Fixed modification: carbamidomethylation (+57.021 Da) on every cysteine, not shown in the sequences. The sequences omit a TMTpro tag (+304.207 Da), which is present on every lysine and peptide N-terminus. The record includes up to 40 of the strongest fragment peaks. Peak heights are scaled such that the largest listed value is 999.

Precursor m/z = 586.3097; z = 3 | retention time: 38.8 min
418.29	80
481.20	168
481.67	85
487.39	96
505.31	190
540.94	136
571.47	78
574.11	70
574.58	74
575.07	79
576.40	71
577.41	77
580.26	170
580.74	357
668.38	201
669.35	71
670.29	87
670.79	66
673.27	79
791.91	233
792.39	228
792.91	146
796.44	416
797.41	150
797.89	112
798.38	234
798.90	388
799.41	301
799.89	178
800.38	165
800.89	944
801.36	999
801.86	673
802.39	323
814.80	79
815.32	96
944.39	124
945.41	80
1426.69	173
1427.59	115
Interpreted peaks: 796.44 = b4, 580.74 = prec-18^3, 791.91 = b11^2, 668.38 = b3, 505.31 = b2, 1426.69 = b10, 481.20 = y8^2, 797.41 = b4 M+1, 944.39 = y8-17, 1427.59 = b10 M+1, 487.39 = b2-18, 670.29 = y11^2, 945.41 = y8-17 M+1, 418.29 = b1, 673.27 = y5-17, 571.47 = y4-18, 669.35 = b3 M+1
Proposed sequence: ISYQPSSTEERR (confident, 99%)
Mods: only the fixed ones; Precursor neutral mass: 1755.907 Da; Order taken from the database: P5-E10

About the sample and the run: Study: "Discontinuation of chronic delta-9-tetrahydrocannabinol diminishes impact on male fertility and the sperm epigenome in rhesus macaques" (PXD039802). organism=Macaca mulatta. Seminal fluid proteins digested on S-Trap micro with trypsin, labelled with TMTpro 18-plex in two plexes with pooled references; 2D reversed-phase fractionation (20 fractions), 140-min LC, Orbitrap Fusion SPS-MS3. Experimental condition: run type: fraction series; material: seminal fluid; mixed conditions: pre-THC, moderate THC, heavy THC and post-discontinuation samples plus pooled reference. Digestion enzyme: trypsin. The mass spectrometer was Orbitrap Fusion. Fragment m/z values are accurate only to about 0.5.